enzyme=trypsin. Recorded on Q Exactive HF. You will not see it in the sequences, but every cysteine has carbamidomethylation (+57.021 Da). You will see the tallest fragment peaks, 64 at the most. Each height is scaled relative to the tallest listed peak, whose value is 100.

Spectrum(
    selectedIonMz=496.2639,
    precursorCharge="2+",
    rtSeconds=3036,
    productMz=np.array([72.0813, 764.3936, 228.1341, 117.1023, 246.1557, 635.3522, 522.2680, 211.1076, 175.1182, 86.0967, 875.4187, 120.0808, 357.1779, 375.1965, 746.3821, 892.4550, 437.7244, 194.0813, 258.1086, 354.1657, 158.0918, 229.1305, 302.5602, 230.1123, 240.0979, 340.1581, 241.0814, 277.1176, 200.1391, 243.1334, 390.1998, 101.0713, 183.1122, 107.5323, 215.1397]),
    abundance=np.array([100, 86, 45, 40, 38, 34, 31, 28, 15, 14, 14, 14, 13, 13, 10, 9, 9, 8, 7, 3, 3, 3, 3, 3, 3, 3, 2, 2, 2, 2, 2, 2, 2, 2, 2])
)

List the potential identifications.
VQELFEAR [firm]

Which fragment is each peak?
72.0813,imm V
86.0967,imm L/I
101.0713,imm Q
120.0808,imm F
158.0918,y1-NH3
175.1182,y1
200.1391,a2
211.1076,b2-NH3
215.1397,internal EL-CO
228.1341,b2
229.1305,y2-NH3
230.1123,internal QE-CO
240.0979,internal QE-H2O
243.1334,internal EL
246.1557,y2
258.1086,internal QE
277.1176,internal FE
357.1779,b3
375.1965,y3
390.1998,internal ELF
437.7244,y7-H2O^2+
522.2680,y4
635.3522,y5
746.3821,b6
764.3936,y6
875.4187,y7-NH3
892.4550,y7

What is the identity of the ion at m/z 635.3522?
m/z 635.3522 = y5; the last 5 residues (LFEAR), charge 1+.